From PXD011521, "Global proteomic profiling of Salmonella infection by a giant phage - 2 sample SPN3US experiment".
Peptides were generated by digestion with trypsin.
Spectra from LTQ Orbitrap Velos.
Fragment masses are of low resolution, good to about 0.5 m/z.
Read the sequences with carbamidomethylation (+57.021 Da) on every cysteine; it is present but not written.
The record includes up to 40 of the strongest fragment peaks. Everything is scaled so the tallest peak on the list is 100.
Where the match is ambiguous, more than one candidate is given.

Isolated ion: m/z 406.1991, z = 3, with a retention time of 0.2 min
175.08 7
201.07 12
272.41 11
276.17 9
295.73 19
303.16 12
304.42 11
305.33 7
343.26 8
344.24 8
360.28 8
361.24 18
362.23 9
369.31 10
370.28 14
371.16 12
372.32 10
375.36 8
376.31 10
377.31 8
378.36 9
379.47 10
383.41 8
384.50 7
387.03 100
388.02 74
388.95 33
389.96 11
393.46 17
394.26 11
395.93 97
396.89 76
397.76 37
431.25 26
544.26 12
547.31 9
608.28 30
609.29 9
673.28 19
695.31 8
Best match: REEEELQQR (probable) / VEDNQSLQQR (outside chance)
Chemical formula: C48H81N17O20
Calculated mass: 1215.5844 Da
Error: -7.3 ppm
Explained intensity: 9%
Residues whose order the peaks leave open: R1-L6
Matched peaks for the leading candidate: 431.25 -> y3+, 673.28 -> b5+ or y5+, 544.26 -> b4+ or y4+, 303.16 -> y2+, 175.08 -> y1+